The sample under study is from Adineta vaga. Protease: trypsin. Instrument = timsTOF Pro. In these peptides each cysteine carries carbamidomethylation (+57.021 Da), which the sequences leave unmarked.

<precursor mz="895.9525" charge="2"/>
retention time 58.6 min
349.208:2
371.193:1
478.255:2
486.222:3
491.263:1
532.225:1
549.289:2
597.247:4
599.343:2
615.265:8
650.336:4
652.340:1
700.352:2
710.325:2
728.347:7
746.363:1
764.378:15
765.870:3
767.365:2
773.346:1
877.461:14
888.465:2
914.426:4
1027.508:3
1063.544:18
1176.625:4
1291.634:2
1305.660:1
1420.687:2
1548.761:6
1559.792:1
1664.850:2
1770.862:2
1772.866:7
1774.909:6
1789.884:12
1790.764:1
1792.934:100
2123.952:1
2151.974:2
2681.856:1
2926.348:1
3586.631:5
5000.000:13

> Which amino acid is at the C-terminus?
Lysine [K].

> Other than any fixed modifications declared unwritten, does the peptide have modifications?
No, nothing to report.

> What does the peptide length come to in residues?
15 residues in total.

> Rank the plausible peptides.
1. LEQDELWINTAETTK (0.99)

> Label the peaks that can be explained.
mz,ion
349.208,y3
371.193,b3
478.255,y4
486.222,b4
549.289,y5
597.247,b5-H2O
615.265,b5
650.336,y6
700.352,a6
728.347,b6
746.363,y7-H2O
764.378,y7
765.870,y13-H2O++
877.461,y8
914.426,b7
1027.508,b8
1063.544,y9
1176.625,y10
1305.660,y11
1420.687,y12
1548.761,y13

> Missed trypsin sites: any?
The peptide contains none.